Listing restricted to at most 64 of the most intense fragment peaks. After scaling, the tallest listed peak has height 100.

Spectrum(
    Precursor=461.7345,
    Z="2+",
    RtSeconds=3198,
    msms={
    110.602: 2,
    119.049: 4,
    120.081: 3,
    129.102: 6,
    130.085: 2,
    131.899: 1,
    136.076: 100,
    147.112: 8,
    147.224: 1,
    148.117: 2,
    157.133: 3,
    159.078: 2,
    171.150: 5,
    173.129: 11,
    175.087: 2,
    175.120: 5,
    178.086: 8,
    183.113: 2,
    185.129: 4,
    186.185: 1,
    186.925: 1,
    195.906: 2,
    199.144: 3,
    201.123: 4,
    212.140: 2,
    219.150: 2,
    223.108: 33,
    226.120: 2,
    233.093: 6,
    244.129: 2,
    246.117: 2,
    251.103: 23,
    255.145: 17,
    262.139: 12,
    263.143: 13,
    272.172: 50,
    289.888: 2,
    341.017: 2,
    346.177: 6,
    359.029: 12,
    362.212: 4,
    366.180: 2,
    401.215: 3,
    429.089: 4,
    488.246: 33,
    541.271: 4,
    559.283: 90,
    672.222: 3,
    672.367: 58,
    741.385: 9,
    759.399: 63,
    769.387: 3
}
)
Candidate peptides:
* YSIASQ[Deamidated]PR: 99%
Modifications: deamidation on Q6
Formula: C40H63N11O14
Theoretical neutral mass: 921.4556 Da
Share of listed intensity explained: 82%
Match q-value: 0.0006
Precursor neutral mass: 921.454 Da
Order not fixed by the main ion series: none
Peak annotations:
- 136.076: immonium Y
- 559.283: y5
- 759.399: y7
- 672.367: y6
- 272.172: y2
- 223.108: a2
- 488.246: y4
- 251.103: b2
- 255.145: y2-NH3
- 173.129: int. SI-CO
- 741.385: y7-H2O
- 346.177: b3-H2O
- 233.093: b2-H2O
- 175.120: y1
- 185.129: int. IA
- 201.123: int. SI
- 541.271: y5-H2O
- 401.215: y3
- 157.133: int. IA-CO
- 159.078: int. AS
- 183.113: int. SI-H2O

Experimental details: Sampled organism(s): Saccharomyces cerevisiae. Recorded for this sample: material: mitochondria. Proteolytic enzyme: trypsin. Measurements were performed with Orbitrap Exploris 480 as the instrument.